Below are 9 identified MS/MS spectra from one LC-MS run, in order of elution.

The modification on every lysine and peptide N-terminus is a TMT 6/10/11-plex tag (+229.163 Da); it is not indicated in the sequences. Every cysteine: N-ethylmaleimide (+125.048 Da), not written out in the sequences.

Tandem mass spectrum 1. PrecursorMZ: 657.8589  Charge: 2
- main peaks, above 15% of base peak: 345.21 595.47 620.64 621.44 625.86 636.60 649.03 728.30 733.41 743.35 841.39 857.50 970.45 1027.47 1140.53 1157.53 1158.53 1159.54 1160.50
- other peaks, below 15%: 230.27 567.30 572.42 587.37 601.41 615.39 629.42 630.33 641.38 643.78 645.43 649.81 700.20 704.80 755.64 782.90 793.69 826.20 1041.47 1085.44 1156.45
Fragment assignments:
- 345.21: y3
- 587.37: y5
- 743.35: y7
- 857.50: y8
- 728.30: b4
- 841.39: b5
- 970.45: b6
- 1027.47: b7
- 1140.53: b8
- 601.41: a3
- 649.03: prec-H2O^2
What it could be:
#1 CNGVLEGIR, high
Modifications: only the fixed ones; Molecular formula: C53[13C]4H96N15[15N]O17S; Error: +5.2 ppm; Explained intensity: 45%; Neutral mass: 1313.703 Da; Residues whose order the peaks leave open: G3-V4

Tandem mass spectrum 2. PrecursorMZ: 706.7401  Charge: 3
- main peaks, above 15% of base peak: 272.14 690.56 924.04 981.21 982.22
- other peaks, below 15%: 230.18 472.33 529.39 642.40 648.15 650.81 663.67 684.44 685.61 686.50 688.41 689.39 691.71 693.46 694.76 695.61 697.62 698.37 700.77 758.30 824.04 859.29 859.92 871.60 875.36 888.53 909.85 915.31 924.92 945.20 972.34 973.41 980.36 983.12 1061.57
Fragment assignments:
- 272.14: y2
- 758.30: y4
- 871.60: y5
- 529.39: y7^2
- 824.04: y13^2
- 888.53: y14^2
- 472.33: b2
- 690.56: b4
- 875.36: b6
- 1061.57: b8
- 859.29: b12^2
- 924.04: b13^2
- 972.34: b14^2
- 700.77: prec-H2O^3
- 691.71: b4+i
What it could be:
#1 LEAFGQGESVLKEPR, high
Modifications: only the fixed ones; Molecular formula: C89[13C]8H158N22[15N]2O28; Error: +4.6 ppm; Explained intensity: 52%; Organism: Mus musculus; Neutral mass: 2117.198 Da; Residues whose order the peaks leave open: A3-F4, G5-Q6, G7-E8, S9-V10

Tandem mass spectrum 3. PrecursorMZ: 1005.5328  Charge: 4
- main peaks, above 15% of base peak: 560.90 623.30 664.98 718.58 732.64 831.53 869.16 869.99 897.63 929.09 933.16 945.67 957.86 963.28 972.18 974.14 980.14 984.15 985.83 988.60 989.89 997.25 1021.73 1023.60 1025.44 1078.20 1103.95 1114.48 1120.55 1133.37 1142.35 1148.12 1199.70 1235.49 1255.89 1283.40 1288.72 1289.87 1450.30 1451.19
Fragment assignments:
- 1120.55: y8
- 560.90: y8^2
- 972.18: y14^2
- 1021.73: y15^2
- 1078.20: y16^2
- 1142.35: y18^2
- 1199.70: y19^2
- 623.30: b6^2
- 869.16: b10^2
- 897.63: b11^2
- 933.16: b12^2
- 929.09: b19^3
- 1450.30: b20^2
- 1133.37: y18-H2O^2
- 664.98: b7-H2O^2
- 1235.49: y9 or b17^2
What it could be:
#1 KTETVCTFQDGALVQHQQWDGKESTITR, fairly high
Modifications: only the fixed ones; Molecular formula: C167[13C]12H283N44[15N]3O55S; Error: +4.8 ppm; Explained intensity: 48%; Organism: Mus musculus; Neutral mass: 4018.102 Da; Residues whose order the peaks leave open: K1-C6, T7-Q9, Q15-W19, G21-R28

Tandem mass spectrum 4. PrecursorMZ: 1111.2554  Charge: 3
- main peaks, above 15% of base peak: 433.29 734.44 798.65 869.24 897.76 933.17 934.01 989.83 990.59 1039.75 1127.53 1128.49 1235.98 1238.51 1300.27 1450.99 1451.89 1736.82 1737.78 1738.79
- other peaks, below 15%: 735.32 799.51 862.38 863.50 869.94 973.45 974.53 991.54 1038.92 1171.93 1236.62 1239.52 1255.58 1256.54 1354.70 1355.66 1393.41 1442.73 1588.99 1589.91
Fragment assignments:
- 433.29: y2
- 734.44: y4
- 862.38: y5
- 990.59: y6
- 1127.53: y7
- 1255.58: y8
- 1354.70: y9
- 798.65: y12^2
- 1736.82: b10
- 869.24: b10^2
- 897.76: b11^2
- 933.17: b12^2
- 989.83: b13^2
- 1038.92: b14^2
- 1171.93: b16^2
- 1235.98: b17^2
- 973.45: y6-NH3
- 1238.51: y8-NH3
- 735.32: y4+i
- 863.50: y5+i
- 974.53: y6-NH3+i
- 991.54: y6+i
- 1239.52: y8-NH3+i
What it could be:
#1 KTETVCTFQDGALVQHQQWDGK, fairly high
Modifications: only the fixed ones; Molecular formula: C139[13C]12H234N35[15N]3O44S; Error: +5.0 ppm; Explained intensity: 55%; Organism: Mus musculus; Neutral mass: 3330.744 Da; Residues whose order the peaks leave open: K1-D10, W19-D20, G21-K22

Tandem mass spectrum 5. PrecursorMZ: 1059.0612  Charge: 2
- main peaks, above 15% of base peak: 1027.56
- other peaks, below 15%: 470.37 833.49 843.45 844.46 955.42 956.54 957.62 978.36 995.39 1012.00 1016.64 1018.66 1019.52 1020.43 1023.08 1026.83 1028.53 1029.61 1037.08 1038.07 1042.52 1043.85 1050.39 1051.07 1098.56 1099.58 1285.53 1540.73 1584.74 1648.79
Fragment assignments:
- 470.37: y4
- 833.49: y7
- 1019.52: y8
- 843.45: b7
- 956.54: b8
- 1027.56: b9
- 1098.56: b10
- 957.62: b8+i
- 1020.43: y8+i
- 1028.53: b9+i
- 1099.58: b10+i
What it could be:
#1 GVQGASNLAAWSM(+15.99)EPVVR, fairly high
Modifications: oxidation on M13; Molecular formula: C89[13C]4H150N25[15N]O28S; Error: +6.6 ppm; Explained intensity: 75%; Organism: Mus musculus; Neutral mass: 2116.108 Da; Residues whose order the peaks leave open: G1-N7, S12-E14, P15-R18

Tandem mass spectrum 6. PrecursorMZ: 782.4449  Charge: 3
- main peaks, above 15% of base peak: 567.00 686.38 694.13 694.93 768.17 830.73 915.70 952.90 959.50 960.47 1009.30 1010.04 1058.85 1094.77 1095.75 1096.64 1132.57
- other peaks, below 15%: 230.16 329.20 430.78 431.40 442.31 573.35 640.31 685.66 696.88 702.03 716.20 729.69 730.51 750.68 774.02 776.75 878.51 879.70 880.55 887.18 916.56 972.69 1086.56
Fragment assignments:
- 694.13: y10^2
- 887.18: y14^2
- 952.90: y15^2
- 1009.30: y16^2
- 329.20: b1
- 442.31: b2
- 573.35: b3
- 959.50: b7
- 716.20: b9^2
- 915.70: b14^2
- 1086.56: b16^2
- 686.38: y5 or b4
- 830.73: b12^2 or y13^2
- 776.75: prec-H2O^3
- 960.47: b7+i
What it could be:
#1 VIMITGDNKGTAVAICR, high
Modifications: only the fixed ones; Molecular formula: C96[13C]8H179N25[15N]2O29S2; Error: +4.9 ppm; Explained intensity: 48%; Organism: Mus musculus; Neutral mass: 2344.313 Da; Residues whose order the peaks leave open: I4-D7, N8-K9, G10-A14, I15-C16

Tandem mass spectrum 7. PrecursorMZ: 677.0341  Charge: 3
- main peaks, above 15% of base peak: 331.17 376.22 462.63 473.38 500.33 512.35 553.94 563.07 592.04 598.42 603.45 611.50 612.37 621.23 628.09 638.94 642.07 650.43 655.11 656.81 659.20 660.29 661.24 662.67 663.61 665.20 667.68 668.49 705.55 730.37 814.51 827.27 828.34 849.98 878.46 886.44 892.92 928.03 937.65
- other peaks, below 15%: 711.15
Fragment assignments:
- 331.17: y3
- 473.38: y5
- 730.37: y7
- 665.20: y13^2
- 886.44: b6
- 650.43: b10^2
- 814.51: b13^2
- 849.98: b14^2
- 878.46: b15^2
- 928.03: b16^2
What it could be:
#1 EEVLGELSNVEQAAGVR, fairly high
Modifications: only the fixed ones; Molecular formula: C83[13C]4H146N23[15N]O31; Error: +5.6 ppm; Explained intensity: 39%; Organism: Mus musculus; Neutral mass: 2028.080 Da; Residues whose order the peaks leave open: E1-L4, G5-E6, L7-V10, E11-Q12

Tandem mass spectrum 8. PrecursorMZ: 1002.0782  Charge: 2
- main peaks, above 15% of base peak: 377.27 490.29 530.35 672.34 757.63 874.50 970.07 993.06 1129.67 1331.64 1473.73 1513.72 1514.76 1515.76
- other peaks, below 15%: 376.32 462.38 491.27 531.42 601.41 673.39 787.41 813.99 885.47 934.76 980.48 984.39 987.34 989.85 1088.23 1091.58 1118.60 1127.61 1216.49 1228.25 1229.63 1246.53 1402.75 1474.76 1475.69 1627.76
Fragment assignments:
- 376.32: y1
- 530.35: y3
- 601.41: y4
- 672.34: y5
- 787.41: y6
- 874.50: y7
- 1118.60: y9
- 1246.53: y10
- 1513.72: y13
- 813.99: y14^2
- 377.27: b1
- 490.29: b2
- 885.47: b6
- 1129.67: b8
- 1216.49: b9
- 1331.64: b10
- 1402.75: b11
- 1473.73: b12
- 1627.76: b14
- 1229.63: y10-NH3
- 462.38: a2
- 757.63: y13^2 or b5
- 993.06: prec-H2O^2
- 491.27: b2+i
- 531.42: y3+i
- 673.39: y5+i
- 1474.76: b12+i
- 1514.76: y13+i
What it could be:
#1 FIPGLQMLSDAAPGK, high
Modifications: only the fixed ones; Molecular formula: C86[13C]8H153N19[15N]2O24S; Error: +4.6 ppm; Explained intensity: 82%; Organism: Mus musculus; Neutral mass: 2002.142 Da; Residues whose order the peaks leave open: P3-L5, M7-L8, P13-G14

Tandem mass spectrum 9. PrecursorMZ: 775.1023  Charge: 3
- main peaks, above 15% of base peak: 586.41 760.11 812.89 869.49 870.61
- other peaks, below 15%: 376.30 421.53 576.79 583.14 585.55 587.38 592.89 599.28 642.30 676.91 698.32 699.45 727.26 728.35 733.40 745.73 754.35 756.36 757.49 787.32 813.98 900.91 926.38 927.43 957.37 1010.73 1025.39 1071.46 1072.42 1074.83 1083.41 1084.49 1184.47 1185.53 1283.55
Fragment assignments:
- 376.30: y1
- 586.41: y3
- 699.45: y4
- 787.32: b4
- 1283.55: b9
- 642.30: b9^2
- 756.36: b10^2
- 812.89: b11^2
- 869.49: b12^2
- 760.11: y11-H2O^2
- 587.38: y3+i
What it could be:
#1 CITDPQTGLCLLPLK, fairly high
Modifications: only the fixed ones; Molecular formula: C99[13C]8H177N21[15N]2O29S2; Error: +5.1 ppm; Explained intensity: 66%; Organism: Mus musculus; Neutral mass: 2322.285 Da; Residues whose order the peaks leave open: C1-D4, P5-L9, P13-L14

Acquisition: This one is from Mus musculus. The digestion used trypsin. Data were collected with CID fragmentation on LTQ Orbitrap Velos. The fragment scans are low resolution (about ±0.5 m/z).